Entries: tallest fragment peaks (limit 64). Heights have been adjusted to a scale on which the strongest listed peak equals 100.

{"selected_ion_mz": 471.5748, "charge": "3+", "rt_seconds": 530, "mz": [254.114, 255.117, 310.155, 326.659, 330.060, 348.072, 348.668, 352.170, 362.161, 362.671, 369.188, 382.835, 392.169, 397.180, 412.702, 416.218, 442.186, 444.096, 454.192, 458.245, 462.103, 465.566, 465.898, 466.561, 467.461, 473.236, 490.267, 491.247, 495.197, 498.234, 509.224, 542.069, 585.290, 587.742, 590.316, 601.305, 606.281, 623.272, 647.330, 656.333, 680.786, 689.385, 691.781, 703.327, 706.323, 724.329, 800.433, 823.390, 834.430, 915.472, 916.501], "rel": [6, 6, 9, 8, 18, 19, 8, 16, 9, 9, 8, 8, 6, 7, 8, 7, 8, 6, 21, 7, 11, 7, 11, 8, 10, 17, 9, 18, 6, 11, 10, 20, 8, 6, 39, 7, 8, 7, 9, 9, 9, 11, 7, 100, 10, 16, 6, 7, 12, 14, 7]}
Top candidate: TSAHTPEVVEQSK
Certainty: 90%
Other candidates: none found
Theoretical neutral mass: 1411.6943 Da
Error: +5.8 ppm
Intensity explained: 35%
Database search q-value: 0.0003
Taxon: Myxococcus xanthus
Specificity: one end was not made by the enzyme
Stretches of unproven order: S2-H4, P6-E7, E10-K13
Marked peaks: int. AHT (310.16), b7++ (362.67), a4+ (369.19), b4+ (397.18), y8++ (458.25), parent-H2O+++ (465.57), parent-NH3+++ (465.90), y4-H2O+ (473.24), y4+ (491.25), b5+ (498.23), y5+ (590.32), y12-H2O++ (647.33), y12++ (656.33), y6+ (689.39), b7-H2O+ (706.32), b7+ (724.33), b8+ (823.39), y8+ (915.47)

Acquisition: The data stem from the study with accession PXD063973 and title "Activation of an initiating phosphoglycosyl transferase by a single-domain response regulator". Sampled organism(s): Myxococcus xanthus DK 1622. The protein sample was treated with trypsin for digestion. These are HCD spectra acquired on Orbitrap Exploris 480.